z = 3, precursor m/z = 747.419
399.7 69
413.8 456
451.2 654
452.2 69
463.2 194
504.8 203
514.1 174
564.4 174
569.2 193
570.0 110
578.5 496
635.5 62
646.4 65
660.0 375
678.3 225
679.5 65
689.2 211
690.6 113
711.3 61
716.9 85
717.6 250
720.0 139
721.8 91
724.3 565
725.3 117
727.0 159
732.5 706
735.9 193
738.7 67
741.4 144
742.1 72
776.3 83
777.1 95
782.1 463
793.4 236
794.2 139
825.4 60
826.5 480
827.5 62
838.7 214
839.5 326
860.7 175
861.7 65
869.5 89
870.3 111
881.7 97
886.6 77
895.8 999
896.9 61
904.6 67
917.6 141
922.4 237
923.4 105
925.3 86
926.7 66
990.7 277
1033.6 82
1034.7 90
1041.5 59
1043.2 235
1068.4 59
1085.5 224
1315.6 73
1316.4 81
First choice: (+304.21)-TIGLHVTEYEDNLK(+304.21)
Chance of being right: 99%
Mods: a TMTpro tag on the N-terminus and a TMTpro tag on K14 | Molecular formula: C88[13C]14H164N20[15N]4O31 | Theoretical neutral mass: 2239.2345 Da | Bond coverage: 10 of 13 | Protein match: Electron transfer flavoprotein-ubiquinone oxidoreductase, mitochondrial (ETFDH, Q16134) | Residues: 427-440 | Protein's organism: Homo sapiens | Observed mass: 2239.235 Da
Peak annotations: 895.8 is b13^2, 451.2 is y1, 724.3 is b10^2, 578.5 is b8^2, 826.5 is b5, 782.1 is b11^2, 413.8 is b5^2, 660.0 is b9^2, 922.4 is y5, 793.4 is y4, 678.3 is y3, 1085.5 is y6, 838.7 is b12^2, 689.2 is b4, 504.8 is b7-18^2, 463.2 is b6^2, 514.1 is b7^2, 564.4 is y2, 741.4 is precursor-18^3, 794.2 is y4 13C, 923.4 is y5 13C, 776.3 is y10^2 or y4-17, 1315.6 is y8, 452.2 is y1 13C, 679.5 is y3 13C, 827.5 is b5 13C, 1068.4 is y6-17

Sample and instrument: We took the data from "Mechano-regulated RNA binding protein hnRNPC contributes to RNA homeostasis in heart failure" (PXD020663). Source organism: Homo sapiens. The study asks how extracellular matrix remodelling in heart failure changes the RNA-binding protein hnRNPC, its localisation to the sarcomeric Z-disk, and alternative splicing. The proteomics part uses hnRNPC immunoprecipitation and TMT-labelled quantitative proteomics. Peptides were generated by digestion with trypsin. Which instrument and fragmentation? Orbitrap Fusion Lumos and CID. The fragment scans are low resolution (about ±0.5 m/z).